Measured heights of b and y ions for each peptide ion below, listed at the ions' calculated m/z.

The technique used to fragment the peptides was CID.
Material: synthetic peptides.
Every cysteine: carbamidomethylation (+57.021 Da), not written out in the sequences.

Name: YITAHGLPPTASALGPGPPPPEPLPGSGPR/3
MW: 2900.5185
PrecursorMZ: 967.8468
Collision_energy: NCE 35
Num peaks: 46
552.296 13 y(11)^2+
570.299 17 y(6)
586.298 1 b(5)
600.822 8 y(12)^2+
640.835 5 b(13)^2+
643.320 1 b(6)
649.349 71 y(13)^2+
677.859 3 y(14)^2+
683.383 1 y(7)
697.377 7 b(14)^2+
726.386 100 y(15)^2+
754.896 52 y(16)^2+
756.404 30 b(7)
774.414 2 b(16)^2+
780.436 13 y(8)
802.925 16 b(17)^2+
811.438 12 y(17)^2+
846.957 4 y(18)^2+
851.452 14 b(18)^2+
853.457 1 b(8)
890.473 5 y(19)^2+
899.978 7 b(19)^2+
925.992 2 y(20)^2+
948.504 2 b(20)^2+
950.509 3 b(9)
1006.532 4 y(10)
1051.557 1 b(10)
1061.552 12 b(22)^2+
1073.568 38 y(23)^2+
1103.584 9 y(11)
1122.594 4 b(11)
1158.621 2 y(25)^2+
1166.620 24 b(24)^2+
1200.637 15 y(12)
1209.626 2 b(12)
1262.669 1 y(27)^2+
1280.663 5 b(13)
1287.174 3 b(27)^2+
1297.690 28 y(13)
1315.684 2 b(28)^2+
1354.711 2 y(14)
1393.747 21 b(14)
1450.769 32 b(15)
1451.764 32 y(15)
1508.786 5 y(16)
1604.843 19 b(17)

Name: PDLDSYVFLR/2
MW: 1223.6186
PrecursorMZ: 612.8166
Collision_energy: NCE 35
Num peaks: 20
175.119 2 y(1)
213.087 43 b(2)
288.203 12 y(2)
326.171 23 b(3)
435.271 55 y(3)
441.198 67 b(4)
450.235 1 y(7)^2+
506.777 3 y(8)^2+
528.230 14 b(5)
534.340 47 y(4)
564.290 3 y(9)^2+
691.293 13 b(6)
697.403 49 y(5)
784.435 100 y(6)
790.362 15 b(7)
899.462 99 y(7)
937.430 6 b(8)
1012.546 95 y(8)
1050.514 8 b(9)
1127.573 37 y(9)

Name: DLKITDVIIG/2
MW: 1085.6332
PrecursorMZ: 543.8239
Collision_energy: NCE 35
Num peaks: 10
189.123 5 y(2)
302.207 2 y(3)
357.213 1 b(3)
449.766 12 b(8)^2+
506.308 100 b(9)^2+
516.303 2 y(5)
571.345 2 b(5)
686.372 1 b(6)
785.440 5 b(7)
898.524 38 b(8)

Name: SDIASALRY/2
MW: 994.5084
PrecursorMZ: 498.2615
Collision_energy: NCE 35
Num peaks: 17
182.081 54 y(1)
203.066 8 b(2)
316.150 34 b(3)
338.182 25 y(2)
387.187 38 b(4)
397.232 30 y(7)^2+
407.725 87 b(8)^2+
451.266 43 y(3)
454.745 25 y(8)^2+
474.219 21 b(5)
522.303 28 y(4)
545.257 18 b(6)
609.336 68 y(5)
658.341 15 b(7)
680.373 65 y(6)
793.457 18 y(7)
814.442 100 b(8)

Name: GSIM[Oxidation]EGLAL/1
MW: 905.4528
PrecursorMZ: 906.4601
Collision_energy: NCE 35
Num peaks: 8
405.180 1 b(4)
502.287 7 y(5)
534.223 6 b(5)
591.244 5 b(6)
649.323 8 y(6)
704.328 67 b(7)
762.407 4 y(7)
775.365 100 b(8)